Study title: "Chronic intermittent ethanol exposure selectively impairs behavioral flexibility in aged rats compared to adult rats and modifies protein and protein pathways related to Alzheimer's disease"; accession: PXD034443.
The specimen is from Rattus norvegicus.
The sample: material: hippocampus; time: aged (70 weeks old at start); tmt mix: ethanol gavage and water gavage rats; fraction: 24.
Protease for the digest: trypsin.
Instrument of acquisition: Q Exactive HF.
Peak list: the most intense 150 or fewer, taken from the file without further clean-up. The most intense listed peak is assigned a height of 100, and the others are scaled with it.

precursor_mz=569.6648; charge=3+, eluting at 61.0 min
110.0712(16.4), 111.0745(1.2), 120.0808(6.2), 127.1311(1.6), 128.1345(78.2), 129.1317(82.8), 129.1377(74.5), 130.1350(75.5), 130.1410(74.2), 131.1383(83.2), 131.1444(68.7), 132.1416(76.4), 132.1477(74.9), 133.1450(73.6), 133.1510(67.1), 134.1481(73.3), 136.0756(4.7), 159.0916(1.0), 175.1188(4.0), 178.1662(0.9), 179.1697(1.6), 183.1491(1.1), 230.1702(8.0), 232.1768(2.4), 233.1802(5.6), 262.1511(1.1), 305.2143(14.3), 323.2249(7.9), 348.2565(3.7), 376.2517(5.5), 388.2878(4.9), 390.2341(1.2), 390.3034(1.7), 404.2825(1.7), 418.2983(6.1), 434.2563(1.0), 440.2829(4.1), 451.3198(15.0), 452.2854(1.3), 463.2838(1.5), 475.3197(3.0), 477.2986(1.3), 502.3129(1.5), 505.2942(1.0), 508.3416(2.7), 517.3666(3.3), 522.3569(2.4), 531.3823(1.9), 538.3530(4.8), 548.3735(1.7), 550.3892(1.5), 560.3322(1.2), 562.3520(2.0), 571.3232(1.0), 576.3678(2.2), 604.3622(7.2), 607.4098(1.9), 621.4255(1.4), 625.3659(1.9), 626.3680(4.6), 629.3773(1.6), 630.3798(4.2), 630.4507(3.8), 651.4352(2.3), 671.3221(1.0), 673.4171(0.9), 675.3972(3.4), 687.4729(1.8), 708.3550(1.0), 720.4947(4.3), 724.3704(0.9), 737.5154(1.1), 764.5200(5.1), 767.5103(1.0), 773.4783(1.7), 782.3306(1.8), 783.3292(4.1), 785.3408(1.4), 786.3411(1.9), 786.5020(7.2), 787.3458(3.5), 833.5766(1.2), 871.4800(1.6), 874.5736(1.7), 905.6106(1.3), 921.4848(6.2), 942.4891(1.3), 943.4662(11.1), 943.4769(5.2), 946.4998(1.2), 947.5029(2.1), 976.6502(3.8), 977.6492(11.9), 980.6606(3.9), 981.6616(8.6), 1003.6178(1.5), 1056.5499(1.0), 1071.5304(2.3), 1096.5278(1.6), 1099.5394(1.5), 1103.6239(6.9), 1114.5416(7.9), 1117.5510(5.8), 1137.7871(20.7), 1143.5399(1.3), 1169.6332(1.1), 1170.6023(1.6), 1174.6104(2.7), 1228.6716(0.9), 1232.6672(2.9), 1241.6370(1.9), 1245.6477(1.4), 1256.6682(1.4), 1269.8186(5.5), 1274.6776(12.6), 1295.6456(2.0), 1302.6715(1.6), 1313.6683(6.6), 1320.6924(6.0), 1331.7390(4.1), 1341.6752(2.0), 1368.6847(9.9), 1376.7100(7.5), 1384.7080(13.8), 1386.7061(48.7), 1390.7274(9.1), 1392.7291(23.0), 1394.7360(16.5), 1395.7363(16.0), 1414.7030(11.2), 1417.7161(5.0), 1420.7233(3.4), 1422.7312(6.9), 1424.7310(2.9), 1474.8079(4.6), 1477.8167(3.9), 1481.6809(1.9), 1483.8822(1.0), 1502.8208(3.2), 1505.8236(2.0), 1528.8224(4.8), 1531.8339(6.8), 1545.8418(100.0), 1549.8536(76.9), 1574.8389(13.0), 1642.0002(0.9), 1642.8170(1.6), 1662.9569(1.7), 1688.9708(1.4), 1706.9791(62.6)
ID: [TMTpro]-AVETTDIISK[TMTpro] and a sodium ion in place of a proton (+21.982 Da), position not fixed by the fragments
P(correct): 40%
What each peak is: reporter = 127.1311, reporter = 128.1345, reporter = 129.1317, reporter = 129.1377, reporter = 130.1350, reporter = 130.1410, reporter = 131.1383, reporter = 131.1444, reporter = 132.1416, reporter = 132.1477, reporter = 133.1450, reporter = 133.1510, reporter = 134.1481, tag ion = 305.2143, a1 = 348.2565, b1 = 376.2517, y1 = 451.3198, b2 = 475.3197, y2 = 538.3530, a3 = 576.3678, b3 = 604.3622, y3 = 651.4352, y4 = 764.5200, b6 = 943.4662, b7 = 1056.5499, y7 = 1103.6239, b8 = 1169.6332, a9 = 1228.6716, y8 = 1232.6672, b9 = 1256.6682, y9 = 1331.7390, precursor = 1706.9791